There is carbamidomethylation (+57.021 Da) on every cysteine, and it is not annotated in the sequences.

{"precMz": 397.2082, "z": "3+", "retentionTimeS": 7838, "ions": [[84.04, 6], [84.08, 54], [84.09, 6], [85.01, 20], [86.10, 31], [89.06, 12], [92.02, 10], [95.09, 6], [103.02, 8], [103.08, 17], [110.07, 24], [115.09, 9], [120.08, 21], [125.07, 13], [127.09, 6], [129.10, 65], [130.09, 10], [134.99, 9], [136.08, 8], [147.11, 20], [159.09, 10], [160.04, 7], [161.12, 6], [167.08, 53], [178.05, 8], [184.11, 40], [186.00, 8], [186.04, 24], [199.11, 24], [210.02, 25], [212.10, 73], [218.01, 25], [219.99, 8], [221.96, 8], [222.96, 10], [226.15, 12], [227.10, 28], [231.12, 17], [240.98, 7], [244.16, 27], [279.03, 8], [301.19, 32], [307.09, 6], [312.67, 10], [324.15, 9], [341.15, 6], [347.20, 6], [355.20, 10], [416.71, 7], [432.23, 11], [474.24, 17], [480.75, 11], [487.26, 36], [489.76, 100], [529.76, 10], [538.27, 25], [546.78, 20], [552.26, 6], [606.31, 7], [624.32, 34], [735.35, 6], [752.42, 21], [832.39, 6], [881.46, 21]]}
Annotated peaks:
- y1, 147.11
- y2, 244.16
- y3, 301.19
- y4, 487.26
- y5, 624.32
- y5++, 312.67
- y6, 752.42
- y7, 881.46
- y8++, 489.76
- y9++, 546.78
- b2, 212.10
- y1-H2O, 129.10
- y1-NH3, 130.09
- y2-H2O, 226.15
- y7-H2O++, 432.23
- y8-H2O++, 480.75
- y9-NH3++, 538.27
- a2, 184.11
- internal-PE-CO, 199.11
- internal-PE, 227.10
- internal-HW, 324.15
- internal-NPE, 341.15
- internal-PEK, 355.20
- internal-PEKHWG, 735.35
- immonium E-H2O, 84.04
- immonium K-NH3, 84.08
- immonium H, 110.07
- immonium W, 159.09
Matches:
1. PNPEKHWGPK - near certain
Backbone bonds with an ion: 9 of 9
Neutral mass: 1188.603 Da

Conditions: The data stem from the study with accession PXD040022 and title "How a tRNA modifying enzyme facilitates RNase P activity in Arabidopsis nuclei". Sample source (organism): Nicotiana benthamiana. Sample details: material: leaves; extract: immunoprecipitation. Protein cleavage by trypsin. Mass spectrometer: Q Exactive.